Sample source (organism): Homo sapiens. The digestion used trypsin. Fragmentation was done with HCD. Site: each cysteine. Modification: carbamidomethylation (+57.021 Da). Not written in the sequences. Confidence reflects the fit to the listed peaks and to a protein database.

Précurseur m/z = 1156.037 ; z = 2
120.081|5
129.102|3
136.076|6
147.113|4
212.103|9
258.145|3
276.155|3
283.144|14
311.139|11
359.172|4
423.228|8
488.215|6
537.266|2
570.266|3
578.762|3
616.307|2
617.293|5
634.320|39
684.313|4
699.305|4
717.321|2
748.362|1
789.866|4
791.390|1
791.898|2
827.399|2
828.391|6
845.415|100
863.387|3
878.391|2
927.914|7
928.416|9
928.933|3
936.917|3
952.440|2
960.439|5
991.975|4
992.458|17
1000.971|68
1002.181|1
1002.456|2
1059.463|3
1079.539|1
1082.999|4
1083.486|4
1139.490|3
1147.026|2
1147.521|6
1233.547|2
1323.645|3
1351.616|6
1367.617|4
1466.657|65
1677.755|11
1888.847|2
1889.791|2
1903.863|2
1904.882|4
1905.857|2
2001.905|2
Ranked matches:
  FYPPGCRVTCIDPNPNFEK (confidence 99%)
Mods: only the fixed ones
Elemental formula: C103H151N27O30S2
Calculated monoisotopic mass: 2310.0562 Da
Species: Homo sapiens
Measured neutral mass: 2310.059 Da
Residues whose order the peaks leave open: F1-Y2, P4-R7, V8-T9, C10-I11
Fragment annotation: 147.113 is y1, 276.155 is y2, 423.228 is y3, 537.266 is y4, 634.320 is y5, 748.362 is y6, 845.415 is y7, 960.439 is y8, 1233.547 is y10, 1903.863 is y16, 952.440 is y16++, 1000.971 is y17++, 311.139 is b2, 878.391 is b7, 1351.616 is b11, 1466.657 is b12, 1677.755 is b14, 1888.847 is b16, 129.102 is y1-H2O, 258.145 is y2-H2O, 616.307 is y5-H2O, 827.399 is y7-H2O, 828.391 is y7-NH3, 991.975 is y17-H2O++, 992.458 is y17-NH3++, 283.144 is a2, 1147.026 is p-H2O++, 1147.521 is p-NH3++, 212.103 is internal PN, 359.172 is internal PNF, 488.215 is internal PNFE, 570.266 is internal PNPNF, 699.305 is internal PNPNFE, 120.081 is imm. F, 136.076 is imm. Y, 1904.882 is y16 iso1